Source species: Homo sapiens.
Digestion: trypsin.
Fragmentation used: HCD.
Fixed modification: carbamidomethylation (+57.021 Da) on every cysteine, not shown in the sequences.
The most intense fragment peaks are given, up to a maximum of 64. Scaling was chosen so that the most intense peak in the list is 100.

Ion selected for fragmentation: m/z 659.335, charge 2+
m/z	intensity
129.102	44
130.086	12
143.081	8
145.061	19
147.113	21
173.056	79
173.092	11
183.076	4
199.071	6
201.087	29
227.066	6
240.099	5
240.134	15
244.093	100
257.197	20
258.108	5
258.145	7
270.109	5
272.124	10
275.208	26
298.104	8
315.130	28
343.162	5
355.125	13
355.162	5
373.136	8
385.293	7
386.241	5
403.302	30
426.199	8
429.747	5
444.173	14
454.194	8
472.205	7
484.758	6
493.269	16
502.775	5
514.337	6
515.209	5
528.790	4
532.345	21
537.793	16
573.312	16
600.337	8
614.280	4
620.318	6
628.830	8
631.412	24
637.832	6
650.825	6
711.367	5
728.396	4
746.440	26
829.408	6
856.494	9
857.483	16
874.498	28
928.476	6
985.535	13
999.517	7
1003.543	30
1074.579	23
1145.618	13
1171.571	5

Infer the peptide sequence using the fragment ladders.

The precursor ion at m/z 659.335 carries charge 2+, so its neutral mass is 1316.655 Da.

y series, read from the C-terminus, starting from water plus a proton (19.018):
y1 147.113: +128.095 = K
y2 275.208: +128.095 = K
y3 403.302: +128.094 = K
y4 532.345: +129.043 = E
y5 631.412: +99.067 = V
y6 746.440: +115.028 = D
y7 874.498: +128.058 = Q
y8 1003.543: +129.045 = E
y9 1074.579: +71.036 = A
y10 1145.618: +71.039 = A
Subtract the last y ion from the whole peptide (MH+): 172.04 = a gap that fits D + G (order open)

The b ions, taken from the N-terminus, build up from a proton (1.007):
b ion 173.056: +172.049 = a gap that fits D + G (order open)
b ion 244.093: +71.037 = A
b ion 315.130: +71.037 = A
b ion 444.173: +129.043 = E

Putting the steps together: <172.049>AAEQDVEKKK. This is not a full sequence.

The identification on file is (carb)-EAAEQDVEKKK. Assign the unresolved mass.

(carb)-E weighs 172.048, for the gap of 172.049.
Its calculated mass is 1316.657 Da, and the precursor gives 1316.655.

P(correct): 0.99
Marked peaks:
y1	147.113
y2	275.208
y3	403.302
y4	532.345
y5	631.412
y6	746.440
y7	874.498
y8	1003.543
y9	1074.579
y9++	537.793
y10	1145.618
y10++	573.312
b1	173.056
b2	244.093
b3	315.130
b4	444.173
y1-H2O	129.102
y1-NH3	130.086
y2-H2O	257.197
y3-H2O	385.293
y4-H2O	514.337
y7-H2O	856.494
y8-H2O	985.535
y8-H2O++	493.269
y9-H2O++	528.790
a1	145.061
precursor-NH3++	650.825
int. AA	143.081
int. AE-CO	173.092
int. AE-H2O	183.076
int. AE	201.087
int. EQ-H2O	240.099
int. EK-H2O	240.134
int. EQ	258.108
int. EK	258.145
int. AAE	272.124
int. QDV	343.162
int. EQD-H2O	355.125
int. EQD	373.136
int. EKK	386.241
int. EQDV	472.205